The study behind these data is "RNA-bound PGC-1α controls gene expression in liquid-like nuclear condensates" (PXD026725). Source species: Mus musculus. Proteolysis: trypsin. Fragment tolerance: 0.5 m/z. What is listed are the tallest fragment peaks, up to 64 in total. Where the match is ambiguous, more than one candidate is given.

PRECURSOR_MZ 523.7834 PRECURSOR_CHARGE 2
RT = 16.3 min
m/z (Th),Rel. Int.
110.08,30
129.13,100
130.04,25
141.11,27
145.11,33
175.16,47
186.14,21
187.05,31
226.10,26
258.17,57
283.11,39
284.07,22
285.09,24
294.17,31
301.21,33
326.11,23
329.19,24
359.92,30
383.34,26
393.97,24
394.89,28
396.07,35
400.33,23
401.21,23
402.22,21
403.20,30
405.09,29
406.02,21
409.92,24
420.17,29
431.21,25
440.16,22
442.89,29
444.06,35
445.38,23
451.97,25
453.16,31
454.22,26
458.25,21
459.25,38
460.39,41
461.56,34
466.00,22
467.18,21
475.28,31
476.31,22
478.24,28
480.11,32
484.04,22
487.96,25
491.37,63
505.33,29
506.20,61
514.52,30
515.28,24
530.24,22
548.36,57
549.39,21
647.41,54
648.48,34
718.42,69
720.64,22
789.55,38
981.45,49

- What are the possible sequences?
  ADAAAVSASKR (confidence 0.99)

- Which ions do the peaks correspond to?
  m/z 175.16: y1
m/z 548.36: y5
m/z 647.41: y6
m/z 718.42: y7
m/z 359.92: y7^2+
m/z 789.55: y8
m/z 187.05: b2
m/z 258.17: b3
m/z 329.19: b4
m/z 400.33: b5
m/z 301.21: a4
m/z 549.39: y5 isotope

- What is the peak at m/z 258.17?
  That's b3 at m/z 258.17, in other words the first 3 residues (ADA), charge 1+.

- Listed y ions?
  y1, y5, y6, y7 and y8.